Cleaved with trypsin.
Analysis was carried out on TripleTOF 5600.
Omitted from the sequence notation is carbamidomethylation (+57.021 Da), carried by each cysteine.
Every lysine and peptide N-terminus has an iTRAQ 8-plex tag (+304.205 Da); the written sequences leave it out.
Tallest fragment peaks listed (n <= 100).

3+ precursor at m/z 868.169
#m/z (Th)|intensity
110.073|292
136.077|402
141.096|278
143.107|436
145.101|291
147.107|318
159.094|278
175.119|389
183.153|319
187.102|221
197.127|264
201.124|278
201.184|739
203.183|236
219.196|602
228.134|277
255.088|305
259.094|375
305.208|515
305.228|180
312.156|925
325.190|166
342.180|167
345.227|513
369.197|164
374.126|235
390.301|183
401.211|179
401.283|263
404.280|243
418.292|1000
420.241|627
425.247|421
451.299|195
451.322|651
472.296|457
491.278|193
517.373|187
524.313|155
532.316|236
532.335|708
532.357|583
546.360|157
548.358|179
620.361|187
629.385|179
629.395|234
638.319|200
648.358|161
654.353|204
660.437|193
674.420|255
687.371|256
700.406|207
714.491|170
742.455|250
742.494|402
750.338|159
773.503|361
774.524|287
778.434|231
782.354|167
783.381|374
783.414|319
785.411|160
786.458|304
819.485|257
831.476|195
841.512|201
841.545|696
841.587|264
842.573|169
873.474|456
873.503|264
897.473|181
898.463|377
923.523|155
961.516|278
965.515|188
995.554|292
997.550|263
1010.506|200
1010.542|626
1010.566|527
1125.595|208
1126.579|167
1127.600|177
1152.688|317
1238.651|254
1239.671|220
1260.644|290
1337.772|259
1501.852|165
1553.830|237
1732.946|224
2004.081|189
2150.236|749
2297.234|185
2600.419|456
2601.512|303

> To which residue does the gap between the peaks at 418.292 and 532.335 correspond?
For a gap of 114.043, the match is asparagine (N), with residue mass 114.043.

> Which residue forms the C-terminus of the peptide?
R, that is, arginine.

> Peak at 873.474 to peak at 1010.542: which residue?
The interval measures 137.068 and matches histidine (H), residue mass 137.059.

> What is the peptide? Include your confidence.
INPLVPVDLVIDHSVQVDVAR
Confidence in the match: firm
Alternatives: none close

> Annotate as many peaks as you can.
110.073	immonium H
175.119	y1
312.156	PVD internal
325.190	NPL internal
345.227	y3
390.301	a1
418.292	b1
532.335	b2
629.395	b3
687.371	y6
783.414	y14^2+
786.458	y7
841.545	b5
873.474	y8
1010.542	y9
1152.688	b8
1238.651	y11

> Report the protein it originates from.
Aconitate hydratase (Ahy_A03g015651, A0A445E1C3), residues 206 to 226; it is shared, with other genes numbering 2.